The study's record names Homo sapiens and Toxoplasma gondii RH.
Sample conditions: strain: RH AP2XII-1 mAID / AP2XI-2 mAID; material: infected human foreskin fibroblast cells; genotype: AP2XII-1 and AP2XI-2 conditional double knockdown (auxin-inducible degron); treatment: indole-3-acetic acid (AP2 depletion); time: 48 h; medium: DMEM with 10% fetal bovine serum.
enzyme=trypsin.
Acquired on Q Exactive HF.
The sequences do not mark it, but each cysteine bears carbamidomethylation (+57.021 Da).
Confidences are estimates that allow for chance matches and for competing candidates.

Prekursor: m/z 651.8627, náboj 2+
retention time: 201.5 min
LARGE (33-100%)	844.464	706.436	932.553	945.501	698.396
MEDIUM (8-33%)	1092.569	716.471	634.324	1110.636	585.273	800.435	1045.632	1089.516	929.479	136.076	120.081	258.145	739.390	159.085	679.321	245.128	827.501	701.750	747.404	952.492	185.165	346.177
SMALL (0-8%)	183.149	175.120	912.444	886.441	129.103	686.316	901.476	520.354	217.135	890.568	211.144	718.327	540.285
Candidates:
1. LPFTPIMQDLK, 0.99
Modified residues: none | Calculated monoisotopic mass: 1301.7053 Da | Precursor error: +4.2 ppm | Neutral mass: 1301.711 Da | Order taken from the database: L1-P2, Q8-K11
Annotation: immonium F 120.081, y1-H2O 129.103, a2 183.149, b2 211.144, int. PFT 346.177, y5 634.324, y6 747.404, b7 800.435, y7 844.464, y8 945.501, y9 1092.569